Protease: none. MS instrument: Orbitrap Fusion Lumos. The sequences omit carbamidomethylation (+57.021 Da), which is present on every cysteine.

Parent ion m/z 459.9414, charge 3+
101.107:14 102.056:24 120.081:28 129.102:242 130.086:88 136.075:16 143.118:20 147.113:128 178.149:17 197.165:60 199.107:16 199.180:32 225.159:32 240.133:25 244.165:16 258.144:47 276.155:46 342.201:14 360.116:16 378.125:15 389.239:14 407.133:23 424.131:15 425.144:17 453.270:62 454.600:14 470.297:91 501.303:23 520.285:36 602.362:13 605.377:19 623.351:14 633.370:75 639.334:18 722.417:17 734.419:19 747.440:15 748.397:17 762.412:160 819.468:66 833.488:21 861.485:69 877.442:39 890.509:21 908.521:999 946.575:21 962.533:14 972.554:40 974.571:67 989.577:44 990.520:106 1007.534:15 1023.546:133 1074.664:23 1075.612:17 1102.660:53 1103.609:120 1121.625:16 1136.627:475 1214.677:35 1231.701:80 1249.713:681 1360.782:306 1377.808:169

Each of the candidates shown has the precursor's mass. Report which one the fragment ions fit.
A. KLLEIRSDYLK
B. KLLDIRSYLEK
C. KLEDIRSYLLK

Pick B, KLLDIRSYLEK. Matched b and y fragment ions: 5 for A, 12 for B and 4 for C.

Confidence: 99%
Ion assignments:
  101.107 a1
  102.056 E immonium
  129.102 y1-18
  130.086 y1-17
  136.075 Y immonium
  147.113 y1
  225.159 b2-17
  258.144 y2-18
  276.155 y2
  342.201 int. LLD
  389.239 y3
  453.270 b4-17
  470.297 b4
  520.285 int. IRSY
  639.334 y5
  890.509 y7-18
  908.521 y7
  972.554 b8-17
  989.577 b8
  1023.546 y8
  1074.664 a9
  1102.660 b9
  1136.627 y9
  1214.677 b10-17
  1231.701 b10
  1249.713 y10
  1377.808 precursor